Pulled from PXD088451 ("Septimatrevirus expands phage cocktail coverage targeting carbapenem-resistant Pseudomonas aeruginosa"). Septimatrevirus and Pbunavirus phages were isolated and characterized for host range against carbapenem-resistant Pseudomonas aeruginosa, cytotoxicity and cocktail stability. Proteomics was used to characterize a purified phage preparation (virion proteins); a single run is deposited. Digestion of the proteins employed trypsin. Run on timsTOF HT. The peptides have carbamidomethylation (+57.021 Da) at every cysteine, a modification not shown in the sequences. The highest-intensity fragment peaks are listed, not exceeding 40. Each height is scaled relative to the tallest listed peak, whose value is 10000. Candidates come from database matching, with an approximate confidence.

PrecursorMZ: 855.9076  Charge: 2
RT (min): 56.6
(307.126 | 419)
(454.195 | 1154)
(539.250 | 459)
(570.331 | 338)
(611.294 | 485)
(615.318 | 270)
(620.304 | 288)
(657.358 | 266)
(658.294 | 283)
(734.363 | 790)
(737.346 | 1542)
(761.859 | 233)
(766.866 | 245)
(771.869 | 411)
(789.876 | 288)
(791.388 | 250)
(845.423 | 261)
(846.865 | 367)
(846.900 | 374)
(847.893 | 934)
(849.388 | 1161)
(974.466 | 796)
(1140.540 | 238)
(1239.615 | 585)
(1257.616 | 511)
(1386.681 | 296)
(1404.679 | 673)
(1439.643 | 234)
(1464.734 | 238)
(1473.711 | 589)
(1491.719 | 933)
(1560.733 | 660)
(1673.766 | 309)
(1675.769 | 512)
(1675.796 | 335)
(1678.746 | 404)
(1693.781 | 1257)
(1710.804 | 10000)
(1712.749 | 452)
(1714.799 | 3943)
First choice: TSKPGVSGMEPSVFSSN, probability 99%
Modified residues: none | Molecular formula: C72H115N19O27S | Theoretical neutral mass: 1709.7931 Da | Share of listed intensity explained: 61% | Backbone bonds with an ion: 9 of 16 | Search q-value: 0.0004 | Precursor neutral mass: 1709.801 Da | Peptide ends: one end was not made by the enzyme
Peak annotations: 307.13 (y3) | 454.20 (y4) | 570.33 (b6) | 620.30 (b13-H2O^2) | 657.36 (b7) | 737.35 (y7) | 761.86 (y15^2) | 789.88 (b16^2) | 845.42 (b9) | 846.90 (p-H2O^2) | 974.47 (b10) | 1140.54 (b12-H2O) | 1239.62 (b13-H2O) | 1257.62 (b13) | 1386.68 (b14-H2O) | 1404.68 (b14) | 1473.71 (b15-H2O) | 1491.72 (b15) | 1560.73 (b16-H2O) | 1710.80 (p)